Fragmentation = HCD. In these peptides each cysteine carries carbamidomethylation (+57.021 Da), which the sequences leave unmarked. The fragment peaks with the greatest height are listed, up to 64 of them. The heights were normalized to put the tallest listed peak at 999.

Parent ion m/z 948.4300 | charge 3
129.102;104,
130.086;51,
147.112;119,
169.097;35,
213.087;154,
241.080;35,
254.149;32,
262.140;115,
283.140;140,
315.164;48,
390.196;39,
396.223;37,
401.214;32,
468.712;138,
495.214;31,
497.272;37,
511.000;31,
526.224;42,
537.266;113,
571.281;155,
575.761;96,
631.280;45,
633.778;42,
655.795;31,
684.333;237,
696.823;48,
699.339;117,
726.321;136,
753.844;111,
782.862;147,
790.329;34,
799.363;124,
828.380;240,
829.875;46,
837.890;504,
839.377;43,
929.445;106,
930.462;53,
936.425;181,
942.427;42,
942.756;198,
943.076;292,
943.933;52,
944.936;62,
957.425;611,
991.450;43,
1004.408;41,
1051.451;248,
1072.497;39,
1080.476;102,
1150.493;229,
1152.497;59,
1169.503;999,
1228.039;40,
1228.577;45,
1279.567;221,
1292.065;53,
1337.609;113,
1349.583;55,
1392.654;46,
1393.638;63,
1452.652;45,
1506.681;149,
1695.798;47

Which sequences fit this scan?
RSPTEQEEPDPANLEVDHDFFQDK
P(correct): 0.99

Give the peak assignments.
y1: 147.112
y2: 262.140
y3: 390.196
y4: 537.266
y5: 684.333
y6: 799.363
y7: 936.425
y7++: 468.712
y8: 1051.451
y8++: 526.224
y9++: 575.761
y10: 1279.567
y11: 1392.654
y11++: 696.823
y12: 1506.681
y12++: 753.844
y14++: 837.890
y16++: 943.933
b5: 571.281
b6: 699.339
b7: 828.380
b8: 957.425
b10: 1169.503
b11++: 633.778
b12: 1337.609
b13++: 726.321
b14++: 782.862
b19++: 1080.476
y1-H2O: 129.102
y1-NH3: 130.086
y10-H2O++: 631.280
y22-NH3++: 1292.065
precursor-H2O+++: 942.427
precursor-NH3+++: 942.756
int PA: 169.097
int PD: 213.087
int PAN: 283.140
int PANL: 396.223